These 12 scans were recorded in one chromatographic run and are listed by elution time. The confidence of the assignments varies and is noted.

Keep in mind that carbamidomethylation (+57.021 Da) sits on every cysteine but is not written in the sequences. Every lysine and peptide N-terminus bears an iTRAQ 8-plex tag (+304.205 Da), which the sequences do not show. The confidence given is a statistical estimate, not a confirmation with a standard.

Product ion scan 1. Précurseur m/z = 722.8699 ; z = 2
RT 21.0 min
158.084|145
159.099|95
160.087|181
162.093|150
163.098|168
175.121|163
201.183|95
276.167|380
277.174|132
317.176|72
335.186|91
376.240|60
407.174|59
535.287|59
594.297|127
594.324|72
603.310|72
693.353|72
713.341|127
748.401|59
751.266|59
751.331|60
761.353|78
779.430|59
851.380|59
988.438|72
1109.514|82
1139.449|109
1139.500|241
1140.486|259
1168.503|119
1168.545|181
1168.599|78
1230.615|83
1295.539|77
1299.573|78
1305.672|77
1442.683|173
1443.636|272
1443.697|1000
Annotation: none made
Putative peptide: unassigned

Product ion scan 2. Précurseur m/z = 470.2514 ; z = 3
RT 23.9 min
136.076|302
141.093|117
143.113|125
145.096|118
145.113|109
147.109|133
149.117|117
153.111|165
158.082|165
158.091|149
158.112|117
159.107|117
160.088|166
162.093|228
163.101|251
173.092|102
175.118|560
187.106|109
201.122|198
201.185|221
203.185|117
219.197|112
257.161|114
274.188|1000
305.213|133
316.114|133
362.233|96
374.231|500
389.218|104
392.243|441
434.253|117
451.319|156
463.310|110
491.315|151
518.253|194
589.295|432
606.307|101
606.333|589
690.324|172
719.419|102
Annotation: 145.096 int(TA-28), 158.091 y_1-17, 173.092 int(TA), 175.118 y_1, 257.161 y_2-17, 274.188 y_2, 305.213 whole tag, 316.114 int(AED), 389.218 y_3, 392.243 b_1, 463.310 a_2, 491.315 b_2, 518.253 y_4, 589.295 y_5, 606.333 b_3, 719.419 b_4
Putative peptide: SVDLTAEDVR
Reliability: highly likely

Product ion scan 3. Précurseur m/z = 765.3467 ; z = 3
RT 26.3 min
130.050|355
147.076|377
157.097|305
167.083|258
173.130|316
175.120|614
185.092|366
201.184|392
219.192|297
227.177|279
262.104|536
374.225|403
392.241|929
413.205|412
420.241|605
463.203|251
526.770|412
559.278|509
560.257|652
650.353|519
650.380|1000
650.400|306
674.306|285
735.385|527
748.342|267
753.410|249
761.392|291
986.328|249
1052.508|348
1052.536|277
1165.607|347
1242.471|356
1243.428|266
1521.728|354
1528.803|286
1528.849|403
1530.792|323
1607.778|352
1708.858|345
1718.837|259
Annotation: none made
Putative peptide: no confident match

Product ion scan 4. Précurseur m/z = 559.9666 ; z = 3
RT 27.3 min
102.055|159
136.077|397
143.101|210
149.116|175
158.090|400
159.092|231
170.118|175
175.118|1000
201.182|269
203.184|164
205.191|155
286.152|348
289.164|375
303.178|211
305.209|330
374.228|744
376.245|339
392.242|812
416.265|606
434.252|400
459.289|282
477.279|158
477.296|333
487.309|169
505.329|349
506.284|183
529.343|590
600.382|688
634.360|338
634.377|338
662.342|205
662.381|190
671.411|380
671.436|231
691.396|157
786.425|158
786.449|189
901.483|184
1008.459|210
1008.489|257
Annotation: none made
Putative peptide: no reliable match

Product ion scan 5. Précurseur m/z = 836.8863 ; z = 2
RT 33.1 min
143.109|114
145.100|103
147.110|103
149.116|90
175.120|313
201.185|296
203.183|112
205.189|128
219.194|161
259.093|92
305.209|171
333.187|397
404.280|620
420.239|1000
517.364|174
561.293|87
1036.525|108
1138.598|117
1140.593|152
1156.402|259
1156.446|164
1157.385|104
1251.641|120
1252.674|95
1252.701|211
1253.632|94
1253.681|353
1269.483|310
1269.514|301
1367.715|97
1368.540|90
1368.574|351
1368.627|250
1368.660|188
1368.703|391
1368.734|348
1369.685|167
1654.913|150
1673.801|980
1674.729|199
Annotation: none made
Putative peptide: no reliable match

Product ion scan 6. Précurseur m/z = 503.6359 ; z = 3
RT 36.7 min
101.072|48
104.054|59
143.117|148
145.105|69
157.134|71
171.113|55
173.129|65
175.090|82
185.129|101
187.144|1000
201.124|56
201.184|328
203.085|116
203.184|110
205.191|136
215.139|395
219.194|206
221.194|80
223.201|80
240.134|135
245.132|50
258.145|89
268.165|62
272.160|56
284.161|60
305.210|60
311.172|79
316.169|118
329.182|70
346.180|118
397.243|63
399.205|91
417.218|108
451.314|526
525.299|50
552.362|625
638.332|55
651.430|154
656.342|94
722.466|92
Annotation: none made
Putative peptide: no reliable match

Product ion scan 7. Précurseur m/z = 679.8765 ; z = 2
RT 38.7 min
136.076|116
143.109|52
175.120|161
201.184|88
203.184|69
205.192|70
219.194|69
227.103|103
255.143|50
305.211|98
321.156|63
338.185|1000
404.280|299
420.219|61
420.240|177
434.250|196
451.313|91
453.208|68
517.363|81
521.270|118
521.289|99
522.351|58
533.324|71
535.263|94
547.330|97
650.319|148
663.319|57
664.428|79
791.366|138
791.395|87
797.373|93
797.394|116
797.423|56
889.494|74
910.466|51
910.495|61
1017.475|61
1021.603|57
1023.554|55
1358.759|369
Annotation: 175.120 y_1, 255.143 y_2-17, 305.211 whole tag, 404.280 b_1, 517.363 b_2, 1358.759 prec
Putative peptide: VIETQDPPR
Reliability: about even

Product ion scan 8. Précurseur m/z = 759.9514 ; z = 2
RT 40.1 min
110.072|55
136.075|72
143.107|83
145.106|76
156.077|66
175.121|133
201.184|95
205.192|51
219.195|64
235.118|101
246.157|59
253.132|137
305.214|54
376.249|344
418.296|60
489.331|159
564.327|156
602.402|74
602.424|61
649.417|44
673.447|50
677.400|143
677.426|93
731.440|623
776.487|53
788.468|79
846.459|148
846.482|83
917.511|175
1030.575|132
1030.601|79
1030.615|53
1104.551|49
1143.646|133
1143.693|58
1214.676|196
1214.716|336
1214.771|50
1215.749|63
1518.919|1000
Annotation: 175.121 y_1, 305.214 whole tag, 376.249 b_1, 489.331 b_2, 602.424 b_3, 673.447 b_4, 846.459 y_7, 1030.575 y_9, 1143.646 y_10, 1214.676 b_9-17
Putative peptide: ALLAGQELMLR
Reliability: more likely than not

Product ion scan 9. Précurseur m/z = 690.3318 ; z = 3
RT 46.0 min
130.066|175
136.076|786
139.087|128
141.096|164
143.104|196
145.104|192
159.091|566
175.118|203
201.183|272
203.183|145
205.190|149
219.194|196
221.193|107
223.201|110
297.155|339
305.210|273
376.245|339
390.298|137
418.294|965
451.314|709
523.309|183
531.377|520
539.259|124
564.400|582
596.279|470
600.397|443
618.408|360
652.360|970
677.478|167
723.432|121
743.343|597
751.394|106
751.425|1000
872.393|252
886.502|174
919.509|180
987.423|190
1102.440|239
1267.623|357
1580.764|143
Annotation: none made
Putative peptide: none found

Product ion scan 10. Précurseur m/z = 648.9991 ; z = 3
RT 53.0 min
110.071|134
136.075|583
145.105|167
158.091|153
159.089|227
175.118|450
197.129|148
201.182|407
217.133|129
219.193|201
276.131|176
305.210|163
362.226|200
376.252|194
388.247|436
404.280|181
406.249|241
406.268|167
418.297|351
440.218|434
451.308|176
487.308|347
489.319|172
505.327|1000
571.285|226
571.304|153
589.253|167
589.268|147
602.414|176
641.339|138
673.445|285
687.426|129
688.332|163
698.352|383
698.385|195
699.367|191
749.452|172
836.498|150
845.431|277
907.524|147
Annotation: 158.091 y_1-17, 175.118 y_1, 305.210 whole tag, 641.339 b_8(2+), 698.352 b_9(2+)
Putative peptide: RDCTPTVFNFDIR
Reliability: less likely
Alternative assignments: RACGTDSGSLRAPHR, less likely
The evidence is split between these peptides.

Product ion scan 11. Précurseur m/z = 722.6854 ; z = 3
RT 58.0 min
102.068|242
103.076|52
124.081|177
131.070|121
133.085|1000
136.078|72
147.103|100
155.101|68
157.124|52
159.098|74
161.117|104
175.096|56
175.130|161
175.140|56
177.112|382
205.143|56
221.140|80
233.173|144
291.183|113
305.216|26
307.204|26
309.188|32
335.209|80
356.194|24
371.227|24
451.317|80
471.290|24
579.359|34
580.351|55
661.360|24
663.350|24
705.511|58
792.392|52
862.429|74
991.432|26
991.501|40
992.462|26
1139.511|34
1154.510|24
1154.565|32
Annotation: 451.317 y_1, 580.351 y_2
Putative peptide: ICMSTFEHEM(ox)EK
Reliability: less likely
Alternative assignments: ICM(ox)STFEHEMEK, less likely
The peaks do not settle the modification site.

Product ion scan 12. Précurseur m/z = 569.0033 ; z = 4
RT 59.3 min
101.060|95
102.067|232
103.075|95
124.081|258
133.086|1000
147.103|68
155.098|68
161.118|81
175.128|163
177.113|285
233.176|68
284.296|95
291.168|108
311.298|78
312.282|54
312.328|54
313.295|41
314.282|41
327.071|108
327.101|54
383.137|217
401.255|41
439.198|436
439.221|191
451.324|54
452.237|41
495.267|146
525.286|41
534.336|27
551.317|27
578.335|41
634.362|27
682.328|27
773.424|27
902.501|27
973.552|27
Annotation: none made
Putative peptide: not identified

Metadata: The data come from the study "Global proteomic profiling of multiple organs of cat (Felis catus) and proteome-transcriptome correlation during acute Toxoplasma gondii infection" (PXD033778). Sample from Felis catus. Cats were orally infected with Toxoplasma gondii PRU cysts or given PBS, and six organs were harvested on day 7 post-infection. iTRAQ 8-plex proteomics compared infected and control cats in each organ. Conditions of this sample: time: 7 days post-infection. Peptides were produced with trypsin as the protease. Measured on TripleTOF 5600.